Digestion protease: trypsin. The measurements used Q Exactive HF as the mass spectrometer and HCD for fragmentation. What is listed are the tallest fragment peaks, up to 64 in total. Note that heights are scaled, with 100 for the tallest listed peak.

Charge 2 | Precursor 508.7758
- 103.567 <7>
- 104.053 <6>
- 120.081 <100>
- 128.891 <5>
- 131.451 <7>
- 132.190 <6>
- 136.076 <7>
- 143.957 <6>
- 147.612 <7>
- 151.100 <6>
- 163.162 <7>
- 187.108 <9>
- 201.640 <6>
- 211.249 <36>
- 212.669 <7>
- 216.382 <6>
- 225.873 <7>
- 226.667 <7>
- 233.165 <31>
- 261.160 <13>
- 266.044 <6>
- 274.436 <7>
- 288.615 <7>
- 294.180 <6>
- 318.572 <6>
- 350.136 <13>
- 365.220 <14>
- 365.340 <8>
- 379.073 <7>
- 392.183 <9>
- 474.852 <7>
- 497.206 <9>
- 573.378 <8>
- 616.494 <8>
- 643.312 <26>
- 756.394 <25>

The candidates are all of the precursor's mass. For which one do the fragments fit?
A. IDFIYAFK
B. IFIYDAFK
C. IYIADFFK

B; IFIYDAFK. How many b and y ions does each candidate match? 2 for A, 5 for B and 1 for C.

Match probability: 95%
What each peak is: 120.081 -> imm F | 136.076 -> imm Y | 233.165 -> a2+ | 261.160 -> b2+ | 294.180 -> y2+ | 350.136 -> int. YDA | 365.220 -> y3+ | 392.183 -> int. IYD | 497.206 -> int. YDAF | 643.312 -> y5+ | 756.394 -> y6+